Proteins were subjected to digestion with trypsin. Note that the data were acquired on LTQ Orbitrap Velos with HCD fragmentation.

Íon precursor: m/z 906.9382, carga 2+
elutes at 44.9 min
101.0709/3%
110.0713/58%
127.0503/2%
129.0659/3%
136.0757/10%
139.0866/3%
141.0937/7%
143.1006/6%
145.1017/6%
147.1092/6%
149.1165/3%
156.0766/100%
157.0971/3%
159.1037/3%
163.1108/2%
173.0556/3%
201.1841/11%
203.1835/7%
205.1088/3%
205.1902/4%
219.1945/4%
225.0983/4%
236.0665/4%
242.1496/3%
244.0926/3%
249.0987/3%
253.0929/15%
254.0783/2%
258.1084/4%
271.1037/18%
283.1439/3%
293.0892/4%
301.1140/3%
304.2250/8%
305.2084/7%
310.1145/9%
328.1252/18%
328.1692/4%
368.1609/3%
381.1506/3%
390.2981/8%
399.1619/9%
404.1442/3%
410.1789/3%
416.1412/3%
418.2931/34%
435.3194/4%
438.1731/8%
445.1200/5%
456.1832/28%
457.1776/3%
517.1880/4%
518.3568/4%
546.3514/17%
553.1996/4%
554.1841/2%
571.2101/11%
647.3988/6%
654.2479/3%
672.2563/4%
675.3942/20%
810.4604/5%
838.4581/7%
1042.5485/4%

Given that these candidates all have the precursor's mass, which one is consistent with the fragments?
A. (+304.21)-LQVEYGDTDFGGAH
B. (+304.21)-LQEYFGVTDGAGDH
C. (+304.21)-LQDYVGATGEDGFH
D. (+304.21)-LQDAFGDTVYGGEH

Answer: B
Count the b and y ions that match: 4 for A, 12 for B, 3 for C and 4 for D.

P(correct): 0.99
Labelled peaks: y(1) = 156.0766 | y(2) = 271.1037 | y(3) = 328.1252 | y(4) = 399.1619 | y(5) = 456.1832 | y(6) = 571.2101 | y(7) = 672.2563 | b(1) = 418.2931 | b(2) = 546.3514 | b(3) = 675.3942 | b(4) = 838.4581 | b(6) = 1042.5485 | y(2)-H2O = 253.0929 | y(3)-H2O = 310.1145 | y(4)-H2O = 381.1506 | y(5)-H2O = 438.1731 | y(6)-H2O = 553.1996 | y(7)-H2O = 654.2479 | a(1) = 390.2981 | a(2) = 518.3568 | a(3) = 647.3988 | a(4) = 810.4604 | int GA = 129.0659 | int GV = 157.0971 | int DG = 173.0556 | int DGA = 244.0926 | int QE = 258.1084 | int DGAG = 301.1140 | int YFG = 368.1609 | Imm-Q = 101.0709 | Imm-H = 110.0713 | Imm-Y = 136.0757 | whole tag = 305.2084